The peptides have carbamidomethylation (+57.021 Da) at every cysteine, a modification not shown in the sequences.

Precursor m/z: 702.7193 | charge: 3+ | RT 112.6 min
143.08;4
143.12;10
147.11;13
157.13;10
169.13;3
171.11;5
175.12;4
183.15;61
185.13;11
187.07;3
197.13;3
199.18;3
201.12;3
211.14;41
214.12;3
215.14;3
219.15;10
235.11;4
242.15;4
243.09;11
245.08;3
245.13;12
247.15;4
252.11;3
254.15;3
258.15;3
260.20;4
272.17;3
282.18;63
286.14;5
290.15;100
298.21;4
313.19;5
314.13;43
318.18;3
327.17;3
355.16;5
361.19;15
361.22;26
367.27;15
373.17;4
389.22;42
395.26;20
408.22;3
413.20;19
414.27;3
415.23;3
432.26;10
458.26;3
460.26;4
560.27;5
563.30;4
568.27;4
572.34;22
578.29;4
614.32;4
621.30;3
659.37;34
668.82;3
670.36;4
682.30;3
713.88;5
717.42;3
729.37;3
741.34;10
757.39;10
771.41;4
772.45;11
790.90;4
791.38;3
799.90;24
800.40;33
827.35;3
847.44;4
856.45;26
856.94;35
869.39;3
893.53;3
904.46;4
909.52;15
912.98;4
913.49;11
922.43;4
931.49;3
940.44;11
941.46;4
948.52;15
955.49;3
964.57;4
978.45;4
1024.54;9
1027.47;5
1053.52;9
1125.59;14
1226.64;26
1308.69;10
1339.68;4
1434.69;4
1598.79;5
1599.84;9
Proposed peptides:
1) PLAILGDSITTDHISPAGSIK (confidence 0.99)
Mods: none
Chemical formula: C93H156N24O31
Monoisotopic mass: 2105.1368 Da
Error: -0.4 ppm
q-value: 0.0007
Protein: Aconitate hydratase (B9G79_03475, A0A1Z3N5E4)
Peaks accounted for: internal-LG-28 143.12, y1 147.11, internal-LA-28 157.13, internal-LG 171.11, a2 183.15, internal-LA 185.13, internal-IT-18 197.13, internal-SI 201.12, b2 211.14, internal-IT 215.14, internal-GSI 258.15, y2 260.20, b3 282.18, internal-LGD 286.14, internal-LAI 298.21, a4 367.27, internal-LGDS 373.17, b4 395.26, y5-17 458.26, y11^2+ 563.30, y6 572.34, y7 659.37, y13^2+ 670.36, y14^2+ 713.88, y8 772.45, y16-18^2+ 790.90, y16-17^2+ 791.38, y16^2+ 799.90, y16^2+ 13C 800.40, y17-18^2+ 847.44, y17^2+ 856.45, y17^2+ 13C 856.94, y18-17^2+ 904.46, y9 909.52, y18^2+ 912.98, y10 1024.54, y11 1125.59, y12 1226.64, y16 1598.79

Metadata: Conditions of this sample: organism: Bdellovibrio bacteriovorus; material: cells; extract: whole cell extract; method: Q Exactive, HCD, 120 min gradient. The proteins were cleaved with trypsin. Fragmented by HCD.